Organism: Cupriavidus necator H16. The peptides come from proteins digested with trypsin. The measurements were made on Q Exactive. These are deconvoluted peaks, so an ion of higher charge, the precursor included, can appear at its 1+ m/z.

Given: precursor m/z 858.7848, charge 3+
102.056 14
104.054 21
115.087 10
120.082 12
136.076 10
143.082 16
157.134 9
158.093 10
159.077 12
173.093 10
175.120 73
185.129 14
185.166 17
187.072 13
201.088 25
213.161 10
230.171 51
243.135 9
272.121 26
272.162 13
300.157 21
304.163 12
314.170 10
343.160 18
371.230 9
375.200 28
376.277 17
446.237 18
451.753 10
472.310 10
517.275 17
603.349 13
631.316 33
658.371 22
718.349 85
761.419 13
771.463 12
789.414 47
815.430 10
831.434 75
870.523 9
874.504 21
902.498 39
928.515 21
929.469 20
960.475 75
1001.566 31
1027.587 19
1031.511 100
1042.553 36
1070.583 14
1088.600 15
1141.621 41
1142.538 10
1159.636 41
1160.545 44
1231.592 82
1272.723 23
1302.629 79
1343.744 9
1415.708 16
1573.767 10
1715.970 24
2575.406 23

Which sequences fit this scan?
  MNK[TMT6plex]GELVSAIAAEAELSNAAAER - 0.99

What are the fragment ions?
1031.511 is y10+ | 718.349 is y7+ | 1231.592 is y12+ | 1302.629 is y13+ | 831.434 is y8+ | 960.475 is y9+ | 175.120 is y1+ | 230.171 is whole tag | 789.414 is b5+ | 1159.636 is b9+ | 1141.621 is b9-H2O+ | 902.498 is b6+ | 631.316 is y6+ | 1001.566 is b7+ | 375.200 is y3+ | 201.088 is int(AE) | 1272.723 is b10+ | 658.371 is int(NK[TMT6plex]GE) | 104.054 is imm M | 874.504 is a6+ | 300.157 is int(GEL) | 343.160 is int(AAEA) | 446.237 is y4+ | 517.275 is y5+ | 185.166 is int(LV-CO) | 143.082 is int(AA) | 1415.708 is y14+ | 1088.600 is b8+ | 102.056 is imm E | 185.129 is int(AI) | 1070.583 is b8-H2O+ | 603.349 is b3+ | 761.419 is a5+ | 187.072 is int(GE) | 272.162 is int(SAI) | 304.163 is y2+ | 159.077 is int(SA) | 115.087 is int(AA-CO) | 1142.538 is y11-H2O+ | 451.753 is b6++ | 472.310 is int(NK[TMT6plex]) | 213.161 is int(LV) | 158.093 is y1-NH3+ | 173.093 is int(AE-CO) | 314.170 is int(AEL) | 157.134 is int(AI-CO) | 243.135 is int(EL) | 371.230 is int(LVSA)